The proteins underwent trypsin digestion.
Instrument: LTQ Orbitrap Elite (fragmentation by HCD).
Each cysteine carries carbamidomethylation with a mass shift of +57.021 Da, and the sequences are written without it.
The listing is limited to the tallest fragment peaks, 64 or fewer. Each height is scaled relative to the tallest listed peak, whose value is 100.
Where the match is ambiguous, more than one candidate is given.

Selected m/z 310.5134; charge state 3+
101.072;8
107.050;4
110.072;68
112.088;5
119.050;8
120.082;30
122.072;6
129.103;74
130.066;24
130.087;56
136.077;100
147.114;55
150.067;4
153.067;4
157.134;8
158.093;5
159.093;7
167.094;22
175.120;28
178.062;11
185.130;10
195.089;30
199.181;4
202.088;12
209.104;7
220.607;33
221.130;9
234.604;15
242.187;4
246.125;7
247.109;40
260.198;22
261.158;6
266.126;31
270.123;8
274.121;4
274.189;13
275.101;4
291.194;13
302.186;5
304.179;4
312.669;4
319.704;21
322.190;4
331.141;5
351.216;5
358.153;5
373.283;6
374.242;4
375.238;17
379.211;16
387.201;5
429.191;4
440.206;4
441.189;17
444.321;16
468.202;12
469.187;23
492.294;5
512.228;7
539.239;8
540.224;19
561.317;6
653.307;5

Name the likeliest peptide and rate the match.
QYGHALLK [high, 99%]

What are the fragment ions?
136.077 is imm. Y | 129.103 is y1-H2O | 110.072 is imm. H | 130.087 is y1-NH3 | 147.114 is y1 | 266.126 is internal GHA | 195.089 is internal GH | 469.187 is b4-NH3 | 260.198 is y2 | 167.094 is internal GH-CO | 319.704 is y6²⁺ | 540.224 is b5-NH3 | 379.211 is internal GHAL | 444.321 is y4 | 234.604 is b4-H2O²⁺ | 291.194 is y5²⁺ | 468.202 is b4-H2O | 185.130 is internal AL | 270.123 is b5-H2O²⁺ | 539.239 is b5-H2O | 101.072 is a1 | 157.134 is internal AL-CO | 209.104 is internal HA | 373.283 is y3 | 358.153 is internal YGH | 331.141 is b3-H2O | 653.307 is b6-NH3 | 242.187 is y2-H2O | 322.190 is internal HAL | 429.191 is internal YGHA | 274.121 is b2-H2O | 275.101 is b2-NH3

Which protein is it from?
Oxysterol-binding protein (OSH4, A0A1D8PHG1), residues 180 to 187.

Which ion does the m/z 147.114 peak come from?
m/z 147.114 represents y1, namely the last residue (K), charge 1+.

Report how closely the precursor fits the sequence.
Theoretical m/z = 310.5116, thus error = +5.7 ppm.

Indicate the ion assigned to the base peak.
The signal at m/z 136.077 corresponds to imm. Y, namely the immonium ion of tyrosine.